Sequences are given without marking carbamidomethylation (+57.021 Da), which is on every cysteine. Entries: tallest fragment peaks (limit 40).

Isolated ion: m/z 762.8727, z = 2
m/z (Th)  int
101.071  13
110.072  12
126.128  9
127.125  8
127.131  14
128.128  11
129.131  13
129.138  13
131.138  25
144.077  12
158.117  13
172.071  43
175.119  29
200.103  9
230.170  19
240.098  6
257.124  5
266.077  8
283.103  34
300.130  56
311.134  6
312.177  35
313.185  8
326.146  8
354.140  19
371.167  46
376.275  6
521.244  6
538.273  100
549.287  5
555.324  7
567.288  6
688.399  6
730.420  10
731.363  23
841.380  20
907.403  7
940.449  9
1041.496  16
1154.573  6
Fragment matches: y(1) +R (175.12); y(2) +H (312.18); y(4) +PE (538.27); y(7) +STD (841.38); y(8) +V (940.45); y(9) +T (1041.50); y(10) +L (1154.57); b(1) +(carb)-Q (172.07); b(2) +Q (300.13); b(3) +A (371.17); b(2)-NH3 (283.10); b(3)-NH3 (354.14); b(5)-H2O (567.29); a(1) (144.08); QA internal (200.10); QAL internal (313.19); Imm-Q (101.07); Imm-H (110.07)
Proposed sequence: (carb)-QQALTVSTDPEHR
Reliability: 99%
Could also be: none close
Mods: carbamylation on the N-terminus
Theoretical neutral mass: 1523.7328 Da
Intensity explained: 67%
Residues the ladder does not order: S7-D9, P10-E11

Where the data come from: organism=Homo sapiens. Experimental condition: strain: U1810; material: lung cancer cell line cells; time: 32 h after transfection; method: TMT-10plex, HiRIEF, Q Exactive. Digested with trypsin. Fragmentation was carried out by HCD.